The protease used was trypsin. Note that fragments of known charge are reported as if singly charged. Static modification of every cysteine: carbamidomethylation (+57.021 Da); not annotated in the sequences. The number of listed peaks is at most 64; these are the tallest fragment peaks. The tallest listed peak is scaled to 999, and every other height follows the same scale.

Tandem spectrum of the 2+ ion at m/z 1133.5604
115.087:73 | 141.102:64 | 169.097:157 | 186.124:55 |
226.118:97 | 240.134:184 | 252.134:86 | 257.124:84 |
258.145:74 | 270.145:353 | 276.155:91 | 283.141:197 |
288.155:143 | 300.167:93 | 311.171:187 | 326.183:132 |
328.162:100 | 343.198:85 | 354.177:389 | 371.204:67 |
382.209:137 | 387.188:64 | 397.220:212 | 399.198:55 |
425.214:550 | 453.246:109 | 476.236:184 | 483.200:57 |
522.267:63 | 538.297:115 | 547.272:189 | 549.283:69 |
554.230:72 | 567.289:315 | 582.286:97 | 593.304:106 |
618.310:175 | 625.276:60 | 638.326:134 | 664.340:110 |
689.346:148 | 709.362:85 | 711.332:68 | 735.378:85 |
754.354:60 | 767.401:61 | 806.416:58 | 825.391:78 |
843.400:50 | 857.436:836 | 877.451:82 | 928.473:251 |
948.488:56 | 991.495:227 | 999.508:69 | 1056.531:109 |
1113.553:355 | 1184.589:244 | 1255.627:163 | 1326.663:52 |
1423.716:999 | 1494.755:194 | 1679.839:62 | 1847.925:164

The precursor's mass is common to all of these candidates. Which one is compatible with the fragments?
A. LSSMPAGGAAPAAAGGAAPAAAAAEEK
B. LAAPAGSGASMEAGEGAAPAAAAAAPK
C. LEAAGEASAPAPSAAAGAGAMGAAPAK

A, peptide LSSMPAGGAAPAAAGGAAPAAAAAEEK. Matched fragment ions of the b and y series: 19 for A, 0 for B and 1 for C.

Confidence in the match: high, 99%
Peak annotations:
276.155	y2
476.236	y4
547.272	y5
618.310	y6
689.346	y7
857.436	y9
928.473	y10
999.508	y11
1056.531	y12
1113.553	y13
1184.589	y14
1255.627	y15
1326.663	y16
1423.716	y17
1494.755	y18
1679.839	y21
1847.925	y23
288.155	b3
843.400	b10
258.145	y2-H2O
387.188	y3-H2O
270.145	b3-H2O
754.354	b9-H2O
825.391	b10-H2O
141.102	internal PA-CO
169.097	internal PA
226.118	internal PAG
240.134	internal AAP
257.124	internal AGGA
283.141	internal PAGG
311.171	internal AAPA
354.177	internal PAGGA
382.209	internal PAAAA
425.214	internal PAGGAA
453.246	internal PAAAAA